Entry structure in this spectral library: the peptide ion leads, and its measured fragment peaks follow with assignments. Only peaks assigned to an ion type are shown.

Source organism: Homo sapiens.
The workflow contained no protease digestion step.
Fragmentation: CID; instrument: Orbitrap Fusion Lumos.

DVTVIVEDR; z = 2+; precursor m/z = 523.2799
[187.107, 12] = a2
[215.102, 12] = b2
[290.145, 18] = y2
[298.139, 5] = b3-H2O
[316.150, 5] = b3
[397.207, 51] = b4-H2O
[415.218, 25] = b4
[419.186, 19] = y3
[518.256, 33] = y4
[528.301, 5] = b5
[609.362, 4] = b6-H2O
[627.371, 8] = b6
[631.340, 100] = y5
[730.409, 17] = y6
[831.455, 42] = y7
Match probability: 0.99

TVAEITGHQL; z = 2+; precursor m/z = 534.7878
[173.128, 23] = a2
[201.123, 18] = b2
[260.160, 3] = y2
[272.160, 4] = b3
[314.170, 2] = int AEI
[383.192, 4] = b4-H2O
[397.219, 4] = y3
[401.202, 14] = b4
[434.729, 12] = y8²⁺
[454.240, 49] = y4
[469.240, 17] = b9²⁺
[496.277, 17] = b5-H2O
[514.286, 21] = b5
[555.288, 60] = y5
[597.324, 12] = b6-H2O
[615.335, 22] = b6
[668.374, 24] = y6
[797.412, 20] = y7
[809.414, 10] = b8
[851.426, 9] = y8-NH3
[868.451, 100] = y8
[937.475, 7] = b9
Match probability: 0.99

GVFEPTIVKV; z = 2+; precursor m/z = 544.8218
[246.181, 45] = y2
[277.117, 4] = int FE
[304.164, 2] = b3
[345.248, 9] = y3
[405.212, 3] = a4
[433.208, 15] = b4
[466.775, 27] = y8²⁺
[486.280, 9] = b9²⁺
[516.313, 8] = y9²⁺
[656.435, 18] = y6
[744.392, 8] = b7
[785.480, 3] = y7
[825.452, 4] = b8-H2O
[843.460, 100] = b8
[932.546, 14] = y8
Match probability: 0.99

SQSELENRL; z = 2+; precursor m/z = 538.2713
[199.071, 8] = b2-NH3
[216.097, 27] = b2
[285.119, 4] = b3-H2O
[288.202, 5] = y2
[303.130, 5] = b3
[330.166, 3] = int SEL
[400.194, 3] = int ENR
[402.245, 29] = y3
[414.162, 9] = b4-H2O
[421.721, 3] = y7-H2O²⁺
[432.172, 5] = b4
[463.718, 13] = b8-H2O²⁺
[464.212, 12] = b8-NH3²⁺
[472.725, 34] = b8²⁺
[513.278, 5] = y4-H2O
[545.257, 1] = b5
[644.372, 27] = y5
[656.286, 4] = b6-H2O
[674.299, 5] = b6
[771.316, 1] = b7-NH3
[773.414, 24] = y6
[842.435, 15] = y7-H2O
[860.446, 100] = y7
Match probability: 0.99